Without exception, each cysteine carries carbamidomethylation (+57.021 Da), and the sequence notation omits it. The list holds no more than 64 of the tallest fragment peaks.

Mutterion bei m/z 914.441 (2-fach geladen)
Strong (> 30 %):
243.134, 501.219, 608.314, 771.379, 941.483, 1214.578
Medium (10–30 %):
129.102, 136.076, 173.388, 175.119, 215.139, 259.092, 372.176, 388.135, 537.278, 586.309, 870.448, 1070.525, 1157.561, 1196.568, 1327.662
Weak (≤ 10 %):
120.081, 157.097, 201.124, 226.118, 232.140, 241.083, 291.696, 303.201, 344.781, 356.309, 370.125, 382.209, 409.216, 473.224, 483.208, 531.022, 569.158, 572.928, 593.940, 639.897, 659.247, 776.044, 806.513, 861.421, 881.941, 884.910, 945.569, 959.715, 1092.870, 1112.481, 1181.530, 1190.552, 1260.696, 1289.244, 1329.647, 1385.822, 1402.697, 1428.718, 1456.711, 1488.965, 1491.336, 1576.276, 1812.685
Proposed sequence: IEEELGSEAVYAGASFR
Confidence: almost certain
Molecular formula: C80H122N20O29; Calculated monoisotopic mass: 1826.8687 Da; Matched intensity: 65%; Bond coverage: 13 of 16; Precursor neutral mass: 1826.867 Da
Identified fragments:
m/z 1214.578: y12
m/z 771.379: y7
m/z 243.134: b2
m/z 941.483: y9
m/z 501.219: b4
m/z 608.314: y6
m/z 870.448: y8
m/z 1157.561: y11
m/z 372.176: b3
m/z 388.135: EEE internal
m/z 259.092: EE internal
m/z 1070.525: y10
m/z 537.278: y5
m/z 215.139: a2
m/z 136.076: immonium Y
m/z 1327.662: y13
m/z 175.119: y1
m/z 1196.568: y12-H2O
m/z 473.224: a4
m/z 120.081: immonium F
m/z 483.208: b4-H2O
m/z 1456.711: y14
m/z 241.083: EE-H2O internal
m/z 409.216: y3
m/z 370.125: EEE-H2O internal

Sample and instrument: Proteins were proteolysed with trypsin. Spectra were acquired by HCD fragmentation; the instrument was Orbitrap Fusion.